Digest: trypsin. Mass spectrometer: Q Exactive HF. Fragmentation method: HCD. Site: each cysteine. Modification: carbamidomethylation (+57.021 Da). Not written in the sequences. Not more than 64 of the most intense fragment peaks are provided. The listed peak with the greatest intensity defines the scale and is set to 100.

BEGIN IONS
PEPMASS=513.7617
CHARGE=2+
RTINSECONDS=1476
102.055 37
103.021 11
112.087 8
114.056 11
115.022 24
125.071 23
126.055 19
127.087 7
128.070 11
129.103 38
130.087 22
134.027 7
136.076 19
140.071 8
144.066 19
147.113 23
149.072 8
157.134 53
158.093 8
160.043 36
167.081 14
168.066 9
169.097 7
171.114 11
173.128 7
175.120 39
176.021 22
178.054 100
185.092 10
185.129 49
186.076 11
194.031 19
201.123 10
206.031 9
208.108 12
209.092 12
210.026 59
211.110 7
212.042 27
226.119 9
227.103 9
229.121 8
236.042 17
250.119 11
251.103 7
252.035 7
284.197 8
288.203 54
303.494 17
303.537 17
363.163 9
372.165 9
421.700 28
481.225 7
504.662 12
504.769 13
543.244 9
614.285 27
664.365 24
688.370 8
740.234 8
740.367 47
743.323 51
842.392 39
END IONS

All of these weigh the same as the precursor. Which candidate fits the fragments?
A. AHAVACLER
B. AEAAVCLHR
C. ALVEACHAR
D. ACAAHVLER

Chosen: C (ALVEACHAR). How many b and y ions match? 1 for A, 1 for B, 9 for C and 1 for D.

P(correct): 0.98
Matched peaks: 157.134 [a2+]; 743.323 [y6+]; 185.129 [b2+]; 842.392 [y7+]; 175.120 [y1+]; 102.055 [Imm-E]; 421.700 [y7++]; 614.285 [y5+]; 372.165 [y6++]; 543.244 [y4+]; 363.163 [y6-H2O++]; 158.093 [y1-NH3+]; 112.087 [Imm-R-NH3]; 284.197 [b3+]